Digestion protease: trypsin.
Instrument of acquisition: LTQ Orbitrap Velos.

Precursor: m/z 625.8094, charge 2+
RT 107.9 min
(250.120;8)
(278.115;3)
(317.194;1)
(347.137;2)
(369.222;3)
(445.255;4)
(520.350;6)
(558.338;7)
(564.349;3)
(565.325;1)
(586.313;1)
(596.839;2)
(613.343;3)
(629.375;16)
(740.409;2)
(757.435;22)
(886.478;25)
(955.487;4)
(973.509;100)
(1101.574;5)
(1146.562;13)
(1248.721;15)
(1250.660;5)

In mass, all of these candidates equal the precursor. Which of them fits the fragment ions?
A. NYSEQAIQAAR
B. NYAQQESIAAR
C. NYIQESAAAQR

Candidate A.

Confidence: secure
Peaks accounted for:
317.194 y3
445.255 y4
558.338 y5
629.375 y6
757.435 y7
886.478 y8
973.509 y9
278.115 b2
740.409 y7-NH3
347.137 b3-H2O
250.120 a2